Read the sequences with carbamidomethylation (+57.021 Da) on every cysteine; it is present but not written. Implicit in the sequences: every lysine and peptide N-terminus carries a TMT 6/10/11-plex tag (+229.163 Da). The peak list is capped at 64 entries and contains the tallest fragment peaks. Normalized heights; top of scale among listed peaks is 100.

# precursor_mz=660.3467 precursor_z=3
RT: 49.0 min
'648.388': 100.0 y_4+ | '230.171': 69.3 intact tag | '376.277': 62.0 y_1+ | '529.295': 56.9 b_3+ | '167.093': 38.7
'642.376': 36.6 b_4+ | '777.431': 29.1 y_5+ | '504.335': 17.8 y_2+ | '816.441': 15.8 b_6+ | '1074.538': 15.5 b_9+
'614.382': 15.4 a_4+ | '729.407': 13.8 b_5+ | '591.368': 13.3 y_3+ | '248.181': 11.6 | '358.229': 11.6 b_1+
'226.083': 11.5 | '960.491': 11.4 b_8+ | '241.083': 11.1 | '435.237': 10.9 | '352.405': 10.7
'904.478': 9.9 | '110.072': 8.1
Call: QGNLSSSGNQEGSQK - secure, 99%
Mods: only the fixed ones
Molecular formula: C74[13C]8H137N23[15N]2O31
Calculated mass: 1978.0121 Da
Intensity explained: 81%
Bonds covered: 12 of 14
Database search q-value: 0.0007
Stretches of unproven order: G2-N3, S7-G8

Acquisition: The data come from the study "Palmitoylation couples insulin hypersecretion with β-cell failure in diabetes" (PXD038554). Species sampled: Mus musculus. Proteins were subjected to digestion with trypsin. For these measurements the instrument was Q Exactive HF.